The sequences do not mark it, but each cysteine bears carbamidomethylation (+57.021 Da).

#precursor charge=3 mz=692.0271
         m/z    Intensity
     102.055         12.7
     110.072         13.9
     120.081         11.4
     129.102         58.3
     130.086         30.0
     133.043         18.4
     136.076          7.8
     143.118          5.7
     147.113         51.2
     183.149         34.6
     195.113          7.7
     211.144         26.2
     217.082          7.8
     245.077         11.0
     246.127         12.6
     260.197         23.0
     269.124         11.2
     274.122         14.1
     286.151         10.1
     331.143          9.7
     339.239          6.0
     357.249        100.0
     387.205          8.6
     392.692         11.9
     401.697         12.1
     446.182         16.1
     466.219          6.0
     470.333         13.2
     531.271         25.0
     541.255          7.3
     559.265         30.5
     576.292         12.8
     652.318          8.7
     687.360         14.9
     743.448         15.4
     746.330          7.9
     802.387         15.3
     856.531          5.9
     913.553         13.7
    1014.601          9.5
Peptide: ERCIKDEETGLCLLPLK
Confidence: secure
PTMs: only the fixed ones; Elemental formula: C88H152N24O29S2; Calculated mass: 2073.0598 Da; Error: -0.2 ppm; Intensity explained: 91%; Cleavages seen: 15 of 16; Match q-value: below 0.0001; From protein: Desmoplakin (Dsp, E9Q557); Position in protein: 2443-2459; Protein's organism: Mus musculus; Observed mass: 2073.059 Da; Stretches of unproven order: E1-R2
Marked peaks:
147.113	y1
260.197	y2
357.249	y3
470.333	y4
743.448	y6
856.531	y7
913.553	y8
1014.601	y9
286.151	b2
446.182	b3
559.265	b4
687.360	b5
802.387	b6
401.697	b6++
466.219	b7++
746.330	b12++
129.102	y1-H2O
130.086	y1-NH3
339.239	y3-H2O
269.124	b2-NH3
541.255	b4-H2O
392.692	b6-H2O++
102.055	a1
531.271	a4
183.149	int. LP-CO
211.144	int. LP
217.082	int. DE-CO
245.077	int. DE
246.127	int. CI-CO
274.122	int. CI
331.143	int. GLC
387.205	int. LCL
133.043	Imm-C(cam)

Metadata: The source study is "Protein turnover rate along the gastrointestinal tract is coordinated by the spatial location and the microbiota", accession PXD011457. The sample was obtained from Mus musculus. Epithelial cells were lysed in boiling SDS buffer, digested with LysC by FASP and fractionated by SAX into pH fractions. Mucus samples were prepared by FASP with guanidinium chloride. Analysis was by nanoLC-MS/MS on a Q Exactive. Fragmentation by HCD.